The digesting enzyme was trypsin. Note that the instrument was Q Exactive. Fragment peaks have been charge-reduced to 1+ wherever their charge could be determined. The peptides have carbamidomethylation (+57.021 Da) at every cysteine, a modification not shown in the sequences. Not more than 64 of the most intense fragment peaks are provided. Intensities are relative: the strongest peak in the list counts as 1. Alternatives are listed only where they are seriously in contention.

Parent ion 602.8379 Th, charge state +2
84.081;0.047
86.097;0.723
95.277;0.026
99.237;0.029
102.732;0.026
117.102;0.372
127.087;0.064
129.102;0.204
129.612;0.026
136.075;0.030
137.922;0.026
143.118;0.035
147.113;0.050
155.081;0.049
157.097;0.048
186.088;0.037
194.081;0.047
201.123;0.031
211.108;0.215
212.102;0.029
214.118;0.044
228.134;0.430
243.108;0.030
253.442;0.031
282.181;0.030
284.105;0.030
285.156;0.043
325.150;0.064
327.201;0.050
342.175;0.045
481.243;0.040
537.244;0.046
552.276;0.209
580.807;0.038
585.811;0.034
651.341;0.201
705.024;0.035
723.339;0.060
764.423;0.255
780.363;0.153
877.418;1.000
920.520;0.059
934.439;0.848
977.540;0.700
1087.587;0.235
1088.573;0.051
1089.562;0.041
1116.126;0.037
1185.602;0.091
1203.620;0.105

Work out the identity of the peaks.
imm K-NH3 (84.081), imm L/I (86.097), y1-H2O (129.102), imm Y (136.075), y1 (147.113), int GV (157.097), int QG (186.088), b2-NH3 (211.108), int GGV (214.118), b2 (228.134), int QGG (243.108), b3 (285.156), b4-NH3 (325.150), int GGVI (327.201), b4 (342.175), y4 (481.243), y5 (552.276), y6 (651.341), y7 (764.423), y9 (920.520), y10 (977.540), y11-NH3 (1088.573)

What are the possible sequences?
  VQGGVIVANGYK	99%